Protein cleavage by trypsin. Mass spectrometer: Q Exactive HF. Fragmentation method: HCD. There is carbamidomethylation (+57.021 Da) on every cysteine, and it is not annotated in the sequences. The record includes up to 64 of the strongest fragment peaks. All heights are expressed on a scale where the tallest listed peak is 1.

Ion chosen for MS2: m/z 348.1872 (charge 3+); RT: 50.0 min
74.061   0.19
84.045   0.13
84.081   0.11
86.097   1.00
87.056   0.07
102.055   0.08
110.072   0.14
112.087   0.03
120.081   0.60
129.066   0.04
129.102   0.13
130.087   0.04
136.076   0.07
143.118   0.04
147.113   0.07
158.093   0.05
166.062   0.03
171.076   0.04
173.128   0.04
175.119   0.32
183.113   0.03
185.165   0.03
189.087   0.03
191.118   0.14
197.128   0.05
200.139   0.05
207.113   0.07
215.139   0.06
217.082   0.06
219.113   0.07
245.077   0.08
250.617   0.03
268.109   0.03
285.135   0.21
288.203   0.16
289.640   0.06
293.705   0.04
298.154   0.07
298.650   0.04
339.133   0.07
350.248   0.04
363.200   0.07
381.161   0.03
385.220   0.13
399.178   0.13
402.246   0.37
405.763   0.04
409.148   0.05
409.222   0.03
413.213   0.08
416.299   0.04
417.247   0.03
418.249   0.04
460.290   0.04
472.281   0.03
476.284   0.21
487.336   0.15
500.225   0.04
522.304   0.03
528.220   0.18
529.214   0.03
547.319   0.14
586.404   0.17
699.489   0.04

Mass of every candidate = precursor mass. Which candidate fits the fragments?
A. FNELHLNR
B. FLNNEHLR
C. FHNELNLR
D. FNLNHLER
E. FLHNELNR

Candidate C.

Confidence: 0.99
Fragment matches:
84.045 imm E-H2O
86.097 imm L/I
87.056 imm N
102.055 imm E
110.072 imm H
112.087 imm R-NH3
120.081 imm F
158.093 y(1)-NH3
175.119 y(1)
285.135 b(2)
288.203 y(2)
385.220 y(3)-NH3
399.178 b(3)
402.246 y(3)
500.225 a(4)
528.220 b(4)